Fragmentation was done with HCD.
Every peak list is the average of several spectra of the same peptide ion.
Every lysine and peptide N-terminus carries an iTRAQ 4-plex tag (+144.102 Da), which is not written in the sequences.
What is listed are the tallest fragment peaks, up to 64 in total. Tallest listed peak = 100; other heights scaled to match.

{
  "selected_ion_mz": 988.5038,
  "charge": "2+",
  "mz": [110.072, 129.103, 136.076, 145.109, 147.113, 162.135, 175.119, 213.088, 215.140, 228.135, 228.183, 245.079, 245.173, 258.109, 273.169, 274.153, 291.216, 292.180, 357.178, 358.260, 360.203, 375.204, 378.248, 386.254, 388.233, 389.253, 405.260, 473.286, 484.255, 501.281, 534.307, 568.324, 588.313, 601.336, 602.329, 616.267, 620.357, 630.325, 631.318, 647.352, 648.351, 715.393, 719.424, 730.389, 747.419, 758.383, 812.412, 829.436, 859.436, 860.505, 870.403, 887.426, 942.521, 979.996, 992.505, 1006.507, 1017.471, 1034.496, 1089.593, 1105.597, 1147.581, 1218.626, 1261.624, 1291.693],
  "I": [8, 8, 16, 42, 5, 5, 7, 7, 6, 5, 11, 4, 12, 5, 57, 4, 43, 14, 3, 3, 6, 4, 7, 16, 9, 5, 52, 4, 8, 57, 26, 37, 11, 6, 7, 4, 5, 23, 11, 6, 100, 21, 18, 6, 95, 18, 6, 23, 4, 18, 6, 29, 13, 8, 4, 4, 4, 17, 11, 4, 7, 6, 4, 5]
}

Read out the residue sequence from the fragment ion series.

From precursor m/z 988.5038 and charge 2+, the neutral mass comes to 1974.993 Da.

We read the y series from the C-terminus, starting from water plus a proton (19.018):
y1 291.216: +272.198 = K(+144.10)
y2 405.260: +114.044 = N
y3 568.324: +163.064 = Y
y4 715.393: +147.069 = F
y5 829.436: +114.043 = N
y6 942.521: +113.085 = L/I
y7 1089.593: +147.072 = F
y8 1218.626: +129.033 = E
Last y -> MH+ (whole peptide): 757.37 = a gap of unknown composition

b ions read from the N-terminal end; the starting point is a proton (1.007):
b1 273.169: +272.162 = Q with the terminal +144.10
b2 386.254: +113.085 = L/I
b3 501.281: +115.027 = D
b4 630.325: +129.044 = E
b5 758.383: +128.058 = Q
b6 887.426: +129.043 = E
b7 1034.496: +147.070 = F
b8 1147.581: +113.085 = L/I
b9 1261.624: +114.043 = N

The peptide that matches is QIDEQEFLNFYNK, with a calculated mass of 1974.993 Da. These steps cannot tell L from I.

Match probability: 99%
Marked peaks: 291.216 -> y1, 405.260 -> y2, 568.324 -> y3, 715.393 -> y4, 829.436 -> y5, 942.521 -> y6, 1089.593 -> y7, 1218.626 -> y8, 273.169 -> b1, 386.254 -> b2, 501.281 -> b3, 630.325 -> b4, 758.383 -> b5, 887.426 -> b6, 1034.496 -> b7, 1147.581 -> b8, 1261.624 -> b9, 388.233 -> y2-NH3, 812.412 -> y5-NH3, 484.255 -> b3-NH3, 870.403 -> b6-NH3, 1017.471 -> b7-NH3, 245.173 -> a1, 358.260 -> a2, 473.286 -> a3, 602.329 -> a4, 730.389 -> a5, 859.436 -> a6, 1006.507 -> a7, 979.996 -> precursor-NH3++, 228.135 -> int. LN, 245.079 -> int. DE, 258.109 -> int. EQ, 375.204 -> int. FLN, 136.076 -> imm Y, 145.109 -> tag ion, 631.318 -> b4 M+1